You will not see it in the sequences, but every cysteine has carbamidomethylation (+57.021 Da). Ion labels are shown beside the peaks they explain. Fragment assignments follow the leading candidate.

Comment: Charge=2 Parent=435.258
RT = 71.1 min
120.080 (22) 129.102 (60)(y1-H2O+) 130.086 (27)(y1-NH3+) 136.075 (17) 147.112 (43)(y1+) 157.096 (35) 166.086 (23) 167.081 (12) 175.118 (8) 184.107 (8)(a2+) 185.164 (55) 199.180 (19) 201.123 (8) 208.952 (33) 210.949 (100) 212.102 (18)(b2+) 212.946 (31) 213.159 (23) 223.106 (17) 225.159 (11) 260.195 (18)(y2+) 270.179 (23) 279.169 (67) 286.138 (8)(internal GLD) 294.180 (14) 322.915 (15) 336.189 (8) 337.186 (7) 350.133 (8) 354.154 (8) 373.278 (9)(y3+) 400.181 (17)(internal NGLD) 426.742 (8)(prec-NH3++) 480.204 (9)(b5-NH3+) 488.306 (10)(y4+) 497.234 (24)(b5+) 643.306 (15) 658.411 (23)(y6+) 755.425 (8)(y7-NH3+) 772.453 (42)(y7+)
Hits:
#1 PNGLDILK (prob. 0.99)
Mods: none; Chemical formula: C39H68N10O12; Theoretical neutral mass: 868.5018 Da; Bond coverage: 6 of 7; Organism: Mus musculus; Observed mass: 868.501 Da; Order not shown by the fragments: G3-L4

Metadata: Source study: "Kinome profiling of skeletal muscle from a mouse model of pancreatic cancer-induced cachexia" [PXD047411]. Source species: Mus musculus. The study examines how pancreatic cancer-induced cachexia changes the active kinome of skeletal muscle. Mice received orthotopic pancreatic cancer cells or a sham surgery. Quadriceps muscle was collected when tumour-bearing mice showed cachexia and was profiled by kinase inhibitor bead enrichment and LC-MS/MS. The sample: strain: C57BL/6J; material: quadriceps muscle; extract: multiplexed kinase inhibitor bead enrichment. The enzyme used for digestion was trypsin. For these measurements the instrument was Q Exactive HF and fragmentation was done by HCD.